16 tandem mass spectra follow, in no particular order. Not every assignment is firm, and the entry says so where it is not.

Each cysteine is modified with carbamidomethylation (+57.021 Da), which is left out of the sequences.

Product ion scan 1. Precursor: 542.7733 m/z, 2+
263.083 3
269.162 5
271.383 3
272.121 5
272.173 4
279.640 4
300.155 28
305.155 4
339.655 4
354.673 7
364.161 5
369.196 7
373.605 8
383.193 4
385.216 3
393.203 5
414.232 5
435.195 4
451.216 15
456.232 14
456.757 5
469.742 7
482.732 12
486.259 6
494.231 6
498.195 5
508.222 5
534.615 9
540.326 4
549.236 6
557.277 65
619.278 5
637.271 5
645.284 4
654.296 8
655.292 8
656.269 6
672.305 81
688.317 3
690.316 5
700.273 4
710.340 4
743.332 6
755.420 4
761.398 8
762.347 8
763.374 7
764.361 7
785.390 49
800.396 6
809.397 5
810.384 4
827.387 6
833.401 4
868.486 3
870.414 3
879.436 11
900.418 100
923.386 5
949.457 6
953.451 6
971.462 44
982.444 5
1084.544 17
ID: LADIDTSHGR
Chance of being right: 0.99
Elemental formula: C44H73N15O17
Explained intensity: 59%
Backbone bonds with an ion: 7 of 9
Peptide ends: one end was not made by the enzyme
Residues whose order the peaks leave open: H8-R10
Interpreted peaks: b3 300.155; y3 369.196; y7^2+ 393.203; y4 456.232; y5 557.277; y6-H2O 654.296; y6 672.305; y7 785.390; y8 900.418; y9-H2O 953.451; y9 971.462; precursor 1084.544

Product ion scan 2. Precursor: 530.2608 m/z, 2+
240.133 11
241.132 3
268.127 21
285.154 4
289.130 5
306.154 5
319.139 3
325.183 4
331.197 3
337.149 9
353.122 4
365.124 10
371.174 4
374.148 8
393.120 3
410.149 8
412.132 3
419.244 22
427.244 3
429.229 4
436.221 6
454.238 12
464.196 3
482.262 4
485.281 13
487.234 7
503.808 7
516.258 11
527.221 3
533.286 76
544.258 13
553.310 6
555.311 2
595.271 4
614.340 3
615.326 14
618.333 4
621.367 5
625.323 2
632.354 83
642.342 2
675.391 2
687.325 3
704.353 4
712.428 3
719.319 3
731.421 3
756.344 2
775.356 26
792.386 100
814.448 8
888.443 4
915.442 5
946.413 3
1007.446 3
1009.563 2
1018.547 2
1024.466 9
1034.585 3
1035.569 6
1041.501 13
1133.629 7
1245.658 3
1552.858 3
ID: GN[Ammonia-loss]LCVNLMR
Chance of being right: 0.35
Interpreted peaks: a3 240.133; b3 268.127; y2-NH3 289.130; y2 306.154; int CVN 374.148; b4-H2O 410.149; y3 419.244; int LCVN 487.234; y4-NH3 516.258; b5 527.221; y4 533.286; y5-NH3 615.326; y5 632.354; y6-NH3 775.356; y6 792.386; y7-NH3 888.443

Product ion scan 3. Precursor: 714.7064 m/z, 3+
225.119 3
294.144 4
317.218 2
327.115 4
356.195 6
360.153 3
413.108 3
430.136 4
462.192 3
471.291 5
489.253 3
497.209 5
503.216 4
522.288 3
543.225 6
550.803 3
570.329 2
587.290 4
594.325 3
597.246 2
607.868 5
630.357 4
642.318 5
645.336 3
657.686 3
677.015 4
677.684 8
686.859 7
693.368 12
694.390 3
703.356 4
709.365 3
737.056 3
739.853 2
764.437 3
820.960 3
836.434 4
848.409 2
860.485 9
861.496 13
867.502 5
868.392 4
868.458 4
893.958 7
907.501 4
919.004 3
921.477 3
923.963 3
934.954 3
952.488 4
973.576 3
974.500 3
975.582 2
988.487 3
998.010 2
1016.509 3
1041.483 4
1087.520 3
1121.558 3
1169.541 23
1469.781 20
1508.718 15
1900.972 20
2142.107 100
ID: LQNM[Oxidation]GLPDFHIPENLFLK
Chance of being right: 0.80
Interpreted peaks: b3 356.195; int PDF 360.153; b5-NH3 543.225; y17^3+ 677.015; y11^2+ 686.859; y7 860.485; b8-NH3 868.392; y15^2+ 893.958; y8 973.576; b10 1169.541; y12 1469.781; b13 1508.718; y16 1900.972; precursor 2142.107

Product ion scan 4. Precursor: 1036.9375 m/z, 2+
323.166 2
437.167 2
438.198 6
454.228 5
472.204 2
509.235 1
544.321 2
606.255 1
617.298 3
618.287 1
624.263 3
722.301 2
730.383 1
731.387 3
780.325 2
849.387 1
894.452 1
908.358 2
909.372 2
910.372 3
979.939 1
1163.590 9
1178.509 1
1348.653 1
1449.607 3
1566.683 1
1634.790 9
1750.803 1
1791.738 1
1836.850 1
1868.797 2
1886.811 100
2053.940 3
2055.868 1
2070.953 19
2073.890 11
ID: DAPPQDPSCCSGALYYGSK
Chance of being right: 0.90
Elemental formula: C87H129N23O32S2
Explained intensity: 60%
Backbone bonds with an ion: 6 of 18
Peptide ends: one end was not made by the enzyme
Residues whose order the peaks leave open: D1-A2, P3-Q5, P7-A13, Y16-K19
Interpreted peaks: int PPQD 438.198; y4 454.228; b5 509.235; b6-H2O 606.255; y5 617.298; b6 624.263; y6 730.383; y13 1449.607; y17-H2O 1868.797; y17 1886.811

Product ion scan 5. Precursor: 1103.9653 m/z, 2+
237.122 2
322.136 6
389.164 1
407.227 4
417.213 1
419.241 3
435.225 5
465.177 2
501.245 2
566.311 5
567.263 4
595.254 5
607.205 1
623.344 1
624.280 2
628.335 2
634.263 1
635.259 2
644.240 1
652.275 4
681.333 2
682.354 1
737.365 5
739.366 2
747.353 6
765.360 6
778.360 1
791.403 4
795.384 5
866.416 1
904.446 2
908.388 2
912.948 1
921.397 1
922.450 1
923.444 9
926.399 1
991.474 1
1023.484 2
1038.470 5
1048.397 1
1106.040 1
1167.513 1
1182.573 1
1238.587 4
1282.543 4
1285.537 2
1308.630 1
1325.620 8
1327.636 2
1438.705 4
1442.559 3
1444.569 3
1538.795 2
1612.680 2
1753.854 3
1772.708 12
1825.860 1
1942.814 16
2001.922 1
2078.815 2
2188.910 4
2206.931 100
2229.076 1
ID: TYGLCGICDEN[Deamidated]GANDFMLR
Chance of being right: 0.99
Elemental formula: C91H139N25O33S3
Explained intensity: 74%
Backbone bonds with an ion: 15 of 18
Residues whose order the peaks leave open: T1-Y2, M17-R19
Interpreted peaks: a2 237.122; b3 322.136; a4 407.227; b4-H2O 417.213; y3 419.241; b4 435.225; y4 566.311; a5 567.263; b5 595.254; a6 624.280; b6-H2O 634.263; b6 652.275; y5 681.333; a7 737.365; b7-H2O 747.353; b7 765.360; y6-NH3 778.360; y6 795.384; y7 866.416; y8 923.444; y9 1038.470; y10 1167.513; y11 1282.543; y12 1442.559; y14 1612.680; y15 1772.708; y17 1942.814; precursor 2206.931

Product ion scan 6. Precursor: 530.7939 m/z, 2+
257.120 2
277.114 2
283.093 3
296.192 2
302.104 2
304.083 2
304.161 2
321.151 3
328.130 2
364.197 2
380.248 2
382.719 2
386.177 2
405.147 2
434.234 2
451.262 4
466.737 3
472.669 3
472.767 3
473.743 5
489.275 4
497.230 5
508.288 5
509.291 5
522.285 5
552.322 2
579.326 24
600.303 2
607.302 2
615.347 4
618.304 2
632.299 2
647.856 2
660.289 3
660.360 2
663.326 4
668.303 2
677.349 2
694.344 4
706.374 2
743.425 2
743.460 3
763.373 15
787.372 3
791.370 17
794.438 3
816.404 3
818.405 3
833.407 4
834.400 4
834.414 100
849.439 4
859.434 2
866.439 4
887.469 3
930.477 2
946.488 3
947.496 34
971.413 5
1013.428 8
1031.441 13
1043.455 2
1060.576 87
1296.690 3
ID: LLAS[Dehydrated]DAGLYR
Chance of being right: 0.85
Elemental formula: C48H77N13O14
Explained intensity: 63%
Backbone bonds with an ion: 7 of 9
Residues whose order the peaks leave open: L8-R10
Interpreted peaks: y2-NH3 321.151; y3-NH3 434.234; y3 451.262; y4 508.288; precursor-NH3^2+ 522.285; y5 579.326; y6 694.344; y7 763.373; y8-H2O 816.404; y8 834.414; y9-NH3 930.477; y9 947.496; precursor 1060.576

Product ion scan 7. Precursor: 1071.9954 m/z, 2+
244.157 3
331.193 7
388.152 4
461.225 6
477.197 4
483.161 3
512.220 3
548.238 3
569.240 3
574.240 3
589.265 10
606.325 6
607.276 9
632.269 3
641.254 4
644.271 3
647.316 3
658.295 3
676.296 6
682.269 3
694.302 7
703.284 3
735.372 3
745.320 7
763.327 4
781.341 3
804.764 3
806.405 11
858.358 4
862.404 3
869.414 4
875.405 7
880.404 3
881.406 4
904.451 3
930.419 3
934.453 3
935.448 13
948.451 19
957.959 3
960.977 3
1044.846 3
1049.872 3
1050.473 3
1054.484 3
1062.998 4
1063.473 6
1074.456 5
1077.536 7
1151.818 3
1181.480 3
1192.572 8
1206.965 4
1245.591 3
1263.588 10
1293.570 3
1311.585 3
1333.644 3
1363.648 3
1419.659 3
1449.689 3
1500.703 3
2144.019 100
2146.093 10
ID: TFQTESSVAEQEAEFQSPK
Chance of being right: 0.99
Elemental formula: C92H139N23O36
Explained intensity: 26%
Backbone bonds with an ion: 8 of 18
Peptide ends: one end was not made by the enzyme
Residues whose order the peaks leave open: T1-E5, A9-Q11, F15-K19
Interpreted peaks: int EAEF 477.197; b5-H2O 589.265; y5 606.325; b5 607.276; b6-H2O 676.296; b6 694.302; y6 735.372; b7-H2O 763.327; b7 781.341; y7 806.405; b8-H2O 862.404; b8 880.404; y8 935.448; precursor-H2O^2+ 1062.998; precursor-NH3^2+ 1063.473; y11 1263.588; y13 1449.689

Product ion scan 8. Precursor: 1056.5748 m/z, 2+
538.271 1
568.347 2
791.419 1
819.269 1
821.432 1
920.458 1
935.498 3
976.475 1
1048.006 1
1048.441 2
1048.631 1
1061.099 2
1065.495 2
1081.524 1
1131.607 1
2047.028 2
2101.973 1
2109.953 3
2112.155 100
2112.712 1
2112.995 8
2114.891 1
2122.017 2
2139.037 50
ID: RVAPEEHPTLLTEAPLNPK
Chance of being right: 0.45
Interpreted peaks: y5 568.347; b15^2+ 821.432; precursor 2112.155

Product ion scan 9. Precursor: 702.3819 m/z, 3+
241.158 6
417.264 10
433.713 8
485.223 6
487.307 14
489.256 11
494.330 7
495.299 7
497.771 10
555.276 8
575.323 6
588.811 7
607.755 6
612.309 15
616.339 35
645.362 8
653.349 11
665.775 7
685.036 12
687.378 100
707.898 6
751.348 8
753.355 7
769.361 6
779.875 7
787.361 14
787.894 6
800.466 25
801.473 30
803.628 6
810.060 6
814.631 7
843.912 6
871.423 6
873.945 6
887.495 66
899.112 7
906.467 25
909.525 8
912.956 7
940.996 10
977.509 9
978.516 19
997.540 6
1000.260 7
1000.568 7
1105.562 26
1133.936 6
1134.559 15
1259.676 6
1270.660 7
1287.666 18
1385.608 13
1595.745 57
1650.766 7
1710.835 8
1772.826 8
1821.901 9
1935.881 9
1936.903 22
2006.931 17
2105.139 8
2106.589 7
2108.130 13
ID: ILEAHQN[Deamidated]VAQLSLAEAQLR
Chance of being right: 0.70
Other possibilities: ILEAHQ[Deamidated]NVAQLSLAEAQLR (confidence 0.20)
Interpreted peaks, assuming the first: y4 487.307; b9^2+ 489.256; y5 616.339; b12^2+ 653.349; y6 687.378; y7 800.466; y8 887.495; b8 906.467; b9 977.509; y9 1000.568; b10 1105.562; b12-H2O 1287.666; precursor 2105.139

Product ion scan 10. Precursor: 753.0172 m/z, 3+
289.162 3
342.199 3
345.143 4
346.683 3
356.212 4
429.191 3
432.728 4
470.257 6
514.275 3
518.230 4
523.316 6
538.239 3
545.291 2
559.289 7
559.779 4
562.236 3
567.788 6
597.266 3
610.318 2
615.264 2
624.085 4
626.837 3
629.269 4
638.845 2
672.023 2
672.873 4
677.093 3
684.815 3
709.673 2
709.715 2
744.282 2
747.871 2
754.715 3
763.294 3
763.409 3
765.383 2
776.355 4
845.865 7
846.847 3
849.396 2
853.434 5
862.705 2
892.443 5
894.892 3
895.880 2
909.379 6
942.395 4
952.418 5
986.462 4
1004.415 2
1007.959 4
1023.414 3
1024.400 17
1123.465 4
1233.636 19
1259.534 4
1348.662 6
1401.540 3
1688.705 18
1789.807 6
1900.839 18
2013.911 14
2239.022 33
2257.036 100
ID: EIINVGHSFHVN[Deamidated]FEDNDNR
Chance of being right: 0.98
Elemental formula: C97H141N29O34
Explained intensity: 47%
Backbone bonds with an ion: 9 of 18
Residues whose order the peaks leave open: E1-I2, I3-N4, G6-H7, S8-H10, F13-D15, N16-D17, N18-R19
Interpreted peaks: y2 289.162; int GHSF 429.191; b4 470.257; y4 518.230; y9^2+ 562.236; b10^2+ 567.788; b7 763.409; y17^2+ 1007.959; y8 1024.400; y9 1123.465; b11 1233.636; b12 1348.662; y14 1688.705; precursor 2257.036

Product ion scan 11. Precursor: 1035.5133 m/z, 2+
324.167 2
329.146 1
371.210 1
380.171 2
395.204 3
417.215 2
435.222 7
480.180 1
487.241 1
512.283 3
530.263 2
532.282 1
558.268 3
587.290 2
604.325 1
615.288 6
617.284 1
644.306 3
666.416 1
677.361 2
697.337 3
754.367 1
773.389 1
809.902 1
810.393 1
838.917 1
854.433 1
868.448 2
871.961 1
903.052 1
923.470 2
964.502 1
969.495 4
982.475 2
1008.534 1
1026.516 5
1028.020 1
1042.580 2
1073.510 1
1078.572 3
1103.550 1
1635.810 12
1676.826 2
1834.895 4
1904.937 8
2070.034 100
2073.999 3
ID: HVSAYGPGLSHGMVNKPATF
Chance of being right: 0.99
Elemental formula: C93H140N26O26S
Explained intensity: 75%
Backbone bonds with an ion: 9 of 19
Peptide ends: one end was not made by the enzyme
Residues whose order the peaks leave open: H1-S3, P7-H11, G12-V14, P17-T19
Interpreted peaks: b3 324.167; b4 395.204; y4-H2O 417.215; y4 435.222; b5 558.268; a6 587.290; b6 615.288; y6 677.361; b14^2+ 697.337; b15^2+ 754.367; b16-NH3^2+ 809.902; y9 964.502; precursor-H2O^2+ 1026.516; b16 1635.810; b19 1904.937; precursor 2070.034

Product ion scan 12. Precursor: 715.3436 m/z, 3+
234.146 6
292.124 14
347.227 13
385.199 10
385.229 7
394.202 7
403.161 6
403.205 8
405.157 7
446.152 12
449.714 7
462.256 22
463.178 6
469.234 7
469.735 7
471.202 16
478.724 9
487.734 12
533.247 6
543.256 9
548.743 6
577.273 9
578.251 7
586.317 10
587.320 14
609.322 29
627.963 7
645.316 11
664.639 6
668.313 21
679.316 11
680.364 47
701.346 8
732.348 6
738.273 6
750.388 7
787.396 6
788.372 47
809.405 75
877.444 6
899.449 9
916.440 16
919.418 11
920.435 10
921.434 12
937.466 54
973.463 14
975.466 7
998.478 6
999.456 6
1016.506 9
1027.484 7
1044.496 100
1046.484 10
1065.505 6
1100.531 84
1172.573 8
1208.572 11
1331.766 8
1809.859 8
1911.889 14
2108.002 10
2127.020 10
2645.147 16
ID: KQTIDNSQ[Deamidated]GAYQEAFDISK
Chance of being right: 0.55
Other possibilities: KQTIDN[Deamidated]SQGAYQEAFDISK (confidence 0.40)
Interpreted peaks, assuming the first: y2 234.146; y3 347.227; b7-H2O^2+ 385.199; b7^2+ 394.202; int DNSQ[Deamidated] 446.152; b8-H2O^2+ 449.714; y4 462.256; y8^2+ 469.234; y8^2+ M+1 469.735; b9-NH3^2+ 478.724; y10-H2O^2+ 577.273; b5 586.317; y5 609.322; b12^2+ 668.313; y12^2+ 679.316; y6 680.364; b7 787.396; y7 809.405; b8 916.440; y8-NH3 920.435; y8 937.466; b9 973.463; b18^2+ 999.456; a10 1016.506; b10-NH3 1027.484; b10 1044.496; y9 1100.531

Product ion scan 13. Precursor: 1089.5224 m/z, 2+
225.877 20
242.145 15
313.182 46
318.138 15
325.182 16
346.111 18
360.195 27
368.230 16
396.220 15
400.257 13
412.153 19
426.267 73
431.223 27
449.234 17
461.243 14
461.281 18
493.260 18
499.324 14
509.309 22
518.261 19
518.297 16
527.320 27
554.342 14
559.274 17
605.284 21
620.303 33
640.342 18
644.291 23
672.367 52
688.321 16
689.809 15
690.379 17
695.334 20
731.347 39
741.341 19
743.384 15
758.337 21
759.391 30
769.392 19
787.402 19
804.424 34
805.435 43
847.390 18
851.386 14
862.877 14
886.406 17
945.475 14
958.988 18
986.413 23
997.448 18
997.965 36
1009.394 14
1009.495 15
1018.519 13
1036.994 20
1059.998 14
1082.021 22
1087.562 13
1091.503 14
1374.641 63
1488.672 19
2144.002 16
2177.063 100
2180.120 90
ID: AIQLTYNPDESSKPNMIDAA
Chance of being right: 0.90
Elemental formula: C93H148N24O34S
Explained intensity: 32%
Backbone bonds with an ion: 8 of 19
Peptide ends: one end was not made by the enzyme
Residues whose order the peaks leave open: A1-I2, P8-K13, P14-D18
Interpreted peaks: b3 313.182; b4 426.267; a5 499.324; b5-H2O 509.309; b5 527.320; int PDESSK 644.291; b6-H2O 672.367; b6 690.379; y7 731.347; b7-NH3 787.402; b7 804.424; b16-H2O^2+ 886.406; y18^2+ 997.448; b18^2+ 1009.495; y13 1374.641; y14 1488.672

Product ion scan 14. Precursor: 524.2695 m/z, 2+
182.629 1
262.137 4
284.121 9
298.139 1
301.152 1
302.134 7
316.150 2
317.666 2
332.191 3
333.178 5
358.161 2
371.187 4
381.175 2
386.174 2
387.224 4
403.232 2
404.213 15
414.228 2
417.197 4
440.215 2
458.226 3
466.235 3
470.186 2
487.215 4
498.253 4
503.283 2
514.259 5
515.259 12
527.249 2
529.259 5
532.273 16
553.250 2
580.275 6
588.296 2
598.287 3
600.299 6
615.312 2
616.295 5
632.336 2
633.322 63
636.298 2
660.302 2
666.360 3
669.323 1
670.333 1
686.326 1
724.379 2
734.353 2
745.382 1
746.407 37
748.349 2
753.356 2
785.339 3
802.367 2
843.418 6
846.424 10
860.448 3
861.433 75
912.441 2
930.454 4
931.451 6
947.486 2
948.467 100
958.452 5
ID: VSDLTQAAN[Deamidated]K
Chance of being right: 0.98
Elemental formula: C43H74N12O18
Explained intensity: 75%
Backbone bonds with an ion: 8 of 9
Residues whose order the peaks leave open: N9-K10
Interpreted peaks: y2 262.137; b3-H2O 284.121; int TQA 301.152; b3 302.134; y3-NH3 316.150; y3 333.178; y4 404.213; int SDLT 417.197; int DLTQ 458.226; b5-H2O 498.253; precursor-H2O^2+ 515.259; y5 532.273; y6-H2O 615.312; y6-NH3 616.295; y6 633.322; y7 746.407; y8-H2O 843.418; y8 861.433; y9-H2O 930.454; y9 948.467

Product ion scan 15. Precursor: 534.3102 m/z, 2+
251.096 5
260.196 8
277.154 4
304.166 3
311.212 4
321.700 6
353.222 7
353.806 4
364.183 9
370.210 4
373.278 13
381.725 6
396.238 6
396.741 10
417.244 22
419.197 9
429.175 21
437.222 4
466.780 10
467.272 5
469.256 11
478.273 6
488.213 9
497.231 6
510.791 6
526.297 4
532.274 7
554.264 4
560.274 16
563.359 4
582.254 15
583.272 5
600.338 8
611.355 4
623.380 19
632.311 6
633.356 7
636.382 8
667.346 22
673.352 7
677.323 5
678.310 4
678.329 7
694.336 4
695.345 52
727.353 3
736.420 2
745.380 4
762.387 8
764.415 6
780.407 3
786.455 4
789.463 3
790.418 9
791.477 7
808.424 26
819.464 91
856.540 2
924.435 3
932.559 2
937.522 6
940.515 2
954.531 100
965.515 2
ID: LYS[Dehydrated]VSYLLK
Chance of being right: 0.80
Interpreted peaks: y2 260.196; b2 277.154; y3 373.278; y7^2+ 396.238; y8-NH3^2+ 469.256; b5 532.274; y5 623.380; a6 667.346; b6-H2O 677.323; b6 695.345; b7-H2O 790.418; y7 791.477; b7 808.424; y8 954.531

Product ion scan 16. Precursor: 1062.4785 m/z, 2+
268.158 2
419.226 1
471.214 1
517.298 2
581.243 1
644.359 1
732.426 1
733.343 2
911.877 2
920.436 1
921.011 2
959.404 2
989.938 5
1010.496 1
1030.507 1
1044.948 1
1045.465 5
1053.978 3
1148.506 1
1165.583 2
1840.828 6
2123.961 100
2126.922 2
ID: FHWGSTNEHGSEHTVDGVK
Chance of being right: 0.60
Interpreted peaks: b3 471.214; y5 517.298; b8 959.404; y10-H2O 1010.496; precursor-NH3^2+ 1053.978; y11 1165.583; precursor 2123.961

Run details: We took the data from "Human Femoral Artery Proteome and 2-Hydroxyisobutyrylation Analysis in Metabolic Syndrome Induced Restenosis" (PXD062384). Taxonomy: Homo sapiens. For digestion, trypsin was used. Instrument for these spectra: timsTOF Pro. The software merged each recognised isotope cluster into one peak at charge 1.